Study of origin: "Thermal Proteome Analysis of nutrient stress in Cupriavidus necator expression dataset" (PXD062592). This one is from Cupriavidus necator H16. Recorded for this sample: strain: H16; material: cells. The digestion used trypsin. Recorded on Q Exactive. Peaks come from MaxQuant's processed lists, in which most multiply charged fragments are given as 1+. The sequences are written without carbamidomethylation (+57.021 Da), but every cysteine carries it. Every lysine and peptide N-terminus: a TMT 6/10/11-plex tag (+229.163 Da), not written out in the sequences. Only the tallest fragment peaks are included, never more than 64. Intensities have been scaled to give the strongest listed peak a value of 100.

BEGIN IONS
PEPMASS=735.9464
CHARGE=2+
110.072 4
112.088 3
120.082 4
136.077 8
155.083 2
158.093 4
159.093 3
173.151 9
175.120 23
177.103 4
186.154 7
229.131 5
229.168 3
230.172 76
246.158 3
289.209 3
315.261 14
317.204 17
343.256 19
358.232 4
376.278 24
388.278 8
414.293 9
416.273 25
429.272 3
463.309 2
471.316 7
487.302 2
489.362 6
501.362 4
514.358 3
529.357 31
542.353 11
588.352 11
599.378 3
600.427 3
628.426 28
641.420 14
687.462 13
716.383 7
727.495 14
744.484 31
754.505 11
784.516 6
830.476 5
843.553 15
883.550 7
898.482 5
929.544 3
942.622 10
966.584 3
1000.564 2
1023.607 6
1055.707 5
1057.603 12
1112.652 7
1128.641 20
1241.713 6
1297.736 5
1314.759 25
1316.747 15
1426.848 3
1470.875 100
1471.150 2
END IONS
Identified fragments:
  175.120 y1 +R
  246.158 y2 +A
  487.302 y5 +GAI
  588.352 y6 +T
  830.476 y8 +LE
  929.544 y9 +V
  1057.603 y11 +GA
  1128.641 y12 +A
  343.256 b1 +L
  414.293 b2 +A
  471.316 b3 +G
  542.353 b4 +A
  641.420 b5 +V
  754.505 b6 +L
  883.550 b7 +E
  1112.652 b10 +TGA
  158.093 y1-NH3
  229.131 y2-NH3
  966.584 b8-H2O
  1023.607 b9-H2O
  315.261 a1
  514.358 a4
  112.088 imm. R-NH3
  230.172 whole tag
Hits:
#1 LAGAVLETGAIAR (99%)
Mods: only the fixed ones
Monoisotopic mass: 1469.8769 Da
Mass error: +0.9 ppm
Matched intensity: 37%
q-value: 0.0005
Protein: HupV protein (hoxC, Q79IP6)
Location: 328-340
Species: Cupriavidus necator
Order not shown by the fragments: G9-A10